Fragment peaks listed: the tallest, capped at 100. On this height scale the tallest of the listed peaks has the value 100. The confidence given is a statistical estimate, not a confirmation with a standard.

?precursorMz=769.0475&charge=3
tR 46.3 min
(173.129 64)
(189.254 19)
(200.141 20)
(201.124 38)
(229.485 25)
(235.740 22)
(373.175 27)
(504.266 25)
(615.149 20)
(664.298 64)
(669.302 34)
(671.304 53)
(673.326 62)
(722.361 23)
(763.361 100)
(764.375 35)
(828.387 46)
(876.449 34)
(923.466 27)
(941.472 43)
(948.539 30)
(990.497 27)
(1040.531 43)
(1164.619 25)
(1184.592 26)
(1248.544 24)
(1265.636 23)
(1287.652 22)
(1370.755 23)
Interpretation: SLDLFHDLVSGMNIVC(cam)LEDK
Conf.: secure, 99%
PTMs: carbamidomethylation on C16
Molecular formula: C100H161N25O33S2
Calculated monoisotopic mass: 2304.1130 Da
Mass error: +3.3 ppm
Explained intensity: 57%
Backbone bonds with an ion: 10 of 19
Neutral mass: 2304.121 Da
Assignments: y4 504.27; y5 664.30; y6 763.36; y7 876.45; y8 990.50; b2 201.12; b7 828.39; b8 941.47; b9 1040.53; b11 1184.59; y3-H2O 373.18; y11-NH3 1248.54; b8-H2O 923.47; a2 173.13

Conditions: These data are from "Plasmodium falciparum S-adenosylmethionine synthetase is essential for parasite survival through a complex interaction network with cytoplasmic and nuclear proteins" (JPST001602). The sample: organism: Plasmodium falciparum; strain: NF54; extract: streptavidin pull-down of biotinylated proteins; method: nanoLC-MS/MS Orbitrap Exploris 480 DDA positive mode. Protease: trypsin. Fragmentation: HCD.